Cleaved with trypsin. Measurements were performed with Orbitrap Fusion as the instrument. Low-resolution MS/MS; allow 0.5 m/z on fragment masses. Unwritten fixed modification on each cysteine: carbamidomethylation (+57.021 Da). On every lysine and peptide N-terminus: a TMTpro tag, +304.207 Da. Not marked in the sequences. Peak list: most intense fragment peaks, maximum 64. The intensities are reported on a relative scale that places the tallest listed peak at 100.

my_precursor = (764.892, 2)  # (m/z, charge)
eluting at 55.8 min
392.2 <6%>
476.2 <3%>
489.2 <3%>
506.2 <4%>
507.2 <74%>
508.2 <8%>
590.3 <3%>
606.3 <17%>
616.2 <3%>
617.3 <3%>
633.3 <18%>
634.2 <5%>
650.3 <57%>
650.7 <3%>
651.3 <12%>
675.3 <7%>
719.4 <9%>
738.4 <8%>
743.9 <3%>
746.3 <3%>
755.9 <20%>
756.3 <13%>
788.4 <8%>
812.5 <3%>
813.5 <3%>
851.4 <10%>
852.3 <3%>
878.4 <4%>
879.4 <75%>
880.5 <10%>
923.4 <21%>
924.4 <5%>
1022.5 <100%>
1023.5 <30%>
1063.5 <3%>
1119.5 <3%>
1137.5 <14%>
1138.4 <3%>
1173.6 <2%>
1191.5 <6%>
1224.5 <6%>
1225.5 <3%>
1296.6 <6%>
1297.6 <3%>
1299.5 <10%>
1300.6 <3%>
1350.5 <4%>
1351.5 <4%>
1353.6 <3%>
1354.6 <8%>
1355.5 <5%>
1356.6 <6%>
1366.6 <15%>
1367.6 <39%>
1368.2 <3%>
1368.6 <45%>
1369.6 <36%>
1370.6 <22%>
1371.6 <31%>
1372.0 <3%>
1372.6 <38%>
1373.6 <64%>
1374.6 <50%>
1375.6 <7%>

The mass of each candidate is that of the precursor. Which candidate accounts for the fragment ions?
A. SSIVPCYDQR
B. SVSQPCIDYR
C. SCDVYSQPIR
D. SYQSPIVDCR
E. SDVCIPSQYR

Answer: E, SDVCIPSQYR.

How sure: 99%
Fragment annotation:
  650.3 y5
  923.4 y7
  1022.5 y8
  1137.5 y9
  392.2 b1
  507.2 b2
  606.3 b3
  879.4 b5
  1063.5 b7
  1191.5 b8
  1354.6 b9
  633.3 y5-NH3
  746.3 y6-NH3
  1119.5 y9-H2O
  489.2 b2-H2O
  1173.6 b8-H2O
  738.4 a4
  851.4 a5
  755.9 precursor-H2O^2
  508.2 b2 iso1
  634.2 y5-NH3 iso1
  880.5 b5 iso1
  924.4 y7 iso1
  1023.5 y8 iso1
  1138.4 y9 iso1
  1355.5 b9 iso1